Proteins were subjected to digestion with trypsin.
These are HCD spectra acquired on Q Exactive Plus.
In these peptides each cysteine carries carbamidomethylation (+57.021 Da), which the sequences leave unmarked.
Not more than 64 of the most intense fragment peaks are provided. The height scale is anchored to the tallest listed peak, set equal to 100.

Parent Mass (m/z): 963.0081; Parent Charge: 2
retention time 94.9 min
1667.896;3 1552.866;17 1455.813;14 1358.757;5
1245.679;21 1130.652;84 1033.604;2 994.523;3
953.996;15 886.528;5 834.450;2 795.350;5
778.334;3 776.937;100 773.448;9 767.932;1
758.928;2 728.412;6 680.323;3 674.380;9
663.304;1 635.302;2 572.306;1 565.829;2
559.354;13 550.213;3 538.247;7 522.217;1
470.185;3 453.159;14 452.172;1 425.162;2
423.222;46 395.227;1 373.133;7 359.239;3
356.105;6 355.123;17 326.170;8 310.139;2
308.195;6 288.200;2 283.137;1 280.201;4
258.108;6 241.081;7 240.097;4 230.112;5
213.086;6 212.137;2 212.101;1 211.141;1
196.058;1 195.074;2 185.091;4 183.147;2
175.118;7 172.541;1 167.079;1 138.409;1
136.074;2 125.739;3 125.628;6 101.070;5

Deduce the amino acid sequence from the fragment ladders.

The uncharged mass of the precursor at m/z 963.0081 (2+) is 1924.002 Da.

In the y series, reading runs from the C-terminus and begins at water plus a proton (19.018):
y1 175.118: +156.100 = R
y2 288.200: +113.082 = L/I
y3 359.239: +71.039 = A
y5 559.354: +200.115 = a gap consistent with L/I + S, or T + V
y6 674.380: +115.026 = D
y7 773.448: +99.068 = V
y8 886.528: +113.080 = L/I
y9 1033.604: +147.076 = F
y10 1130.652: +97.048 = P
y11 1245.679: +115.027 = D
y12 1358.757: +113.078 = L/I
y13 1455.813: +97.056 = P
y14 1552.866: +97.053 = P
y15 1667.896: +115.030 = D
Mass difference, last y ion to MH+: 257.11 = a gap consistent with A + W, or E + Q

The b series goes from the N-terminus, and its starting value is a proton (1.007):
b2 258.108: +257.101 = a gap consistent with A + W, or C(+57.02) + P, or E + Q
b3 373.133: +115.025 = D
b4 470.185: +97.052 = P
b6 680.323: +210.138 = a gap consistent with L/I + P
b7 795.350: +115.027 = D

So far the sequence reads <257.101>DPPLDPFLVD<200.115>ALR, with masses in place of the unread parts. Any L could be I.

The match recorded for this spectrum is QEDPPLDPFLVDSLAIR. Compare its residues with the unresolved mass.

- QE: calculated 257.101, observed 257.101
- SL: calculated 200.116, observed 200.115
The peptide's calculated mass is 1923.994 Da.

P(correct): 0.99
Explained peaks: 101.070 a(1), 175.118 y(1), 183.147 PL-CO internal, 185.091 DP-CO internal, 211.141 PL internal, 213.086 DP internal, 230.112 a(2), 240.097 b(2)-H2O, 241.081 b(2)-NH3, 258.108 b(2), 288.200 y(2), 308.195 PPL internal, 310.139 DPP internal, 326.170 PLD internal, 355.123 b(3)-H2O, 356.105 b(3)-NH3, 359.239 y(3), 373.133 b(3), 423.222 DPPL internal, 452.172 b(4)-H2O, 453.159 b(4)-NH3, 470.185 b(4), 550.213 b(5)-NH3, 559.354 y(5), 565.829 y(10)++, 572.306 PFLVD internal, 674.380 y(6), 680.323 b(6), 728.412 y(13)++, 767.932 y(14)-H2O++, 773.448 y(7), 776.937 y(14)++, 795.350 b(7), 834.450 y(15)++, 886.528 y(8), 953.996 precursor-H2O++, 1033.604 y(9), 1130.652 y(10), 1245.679 y(11), 1358.757 y(12), 1455.813 y(13), 1552.866 y(14), 1667.896 y(15)